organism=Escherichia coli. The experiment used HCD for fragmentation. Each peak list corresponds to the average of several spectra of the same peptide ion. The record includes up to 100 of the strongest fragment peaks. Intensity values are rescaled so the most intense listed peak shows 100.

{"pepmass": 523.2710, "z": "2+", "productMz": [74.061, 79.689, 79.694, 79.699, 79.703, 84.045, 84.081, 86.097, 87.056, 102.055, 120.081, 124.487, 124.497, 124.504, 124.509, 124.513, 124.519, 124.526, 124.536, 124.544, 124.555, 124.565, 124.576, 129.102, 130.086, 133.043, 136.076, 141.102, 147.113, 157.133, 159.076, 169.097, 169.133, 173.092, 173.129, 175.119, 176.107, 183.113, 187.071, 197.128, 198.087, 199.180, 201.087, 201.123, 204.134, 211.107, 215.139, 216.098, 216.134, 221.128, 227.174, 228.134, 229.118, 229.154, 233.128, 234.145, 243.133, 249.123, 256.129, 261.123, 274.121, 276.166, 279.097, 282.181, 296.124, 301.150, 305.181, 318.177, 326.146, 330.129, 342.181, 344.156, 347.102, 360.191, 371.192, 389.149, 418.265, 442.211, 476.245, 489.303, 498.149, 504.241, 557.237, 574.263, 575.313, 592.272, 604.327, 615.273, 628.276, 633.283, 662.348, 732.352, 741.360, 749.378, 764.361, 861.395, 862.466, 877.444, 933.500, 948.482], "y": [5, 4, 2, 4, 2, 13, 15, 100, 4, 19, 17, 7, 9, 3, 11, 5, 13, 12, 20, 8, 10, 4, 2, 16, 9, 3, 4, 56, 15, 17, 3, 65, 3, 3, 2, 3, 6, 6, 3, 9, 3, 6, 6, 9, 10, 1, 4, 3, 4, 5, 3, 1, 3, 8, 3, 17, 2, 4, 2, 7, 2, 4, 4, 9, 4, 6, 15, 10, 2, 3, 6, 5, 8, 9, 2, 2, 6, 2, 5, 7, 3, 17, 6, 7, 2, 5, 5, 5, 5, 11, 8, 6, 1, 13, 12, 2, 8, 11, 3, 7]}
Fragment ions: 147.113 = y1 | 234.145 = y2 | 305.181 = y3 | 418.265 = y4 | 489.303 = y5 | 604.327 = y6 | 764.361 = y7 | 877.444 = y8 | 948.482 = y9 | 169.097 = b2 | 282.181 = b3 | 442.211 = b4 | 557.237 = b5 | 628.276 = b6 | 741.360 = b7 | 129.102 = y1-H2O | 130.086 = y1-NH3 | 216.134 = y2-H2O | 141.102 = a2 | 159.076 = int AS | 187.071 = int DA | 274.121 = int LC(+57.02) | 347.102 = int C(+57.02)DA | 371.192 = int DALA | 389.149 = int LC(+57.02)D | 84.081 = immonium K-NH3 | 86.097 = immonium L/I | 133.043 = immonium C(cam)
Sequence: PALC(+57.02)DALASK (confidence 99%)
Modifications: carbamidomethylation on C4
Chemical formula: C44H76N12O15S
Calculated monoisotopic mass: 1044.5274 Da
Intensity explained: 47%
Source protein: D-3-phosphoglycerate dehydrogenase (serA, P0A9T0)
Residues: 247-256
Taxon: Escherichia coli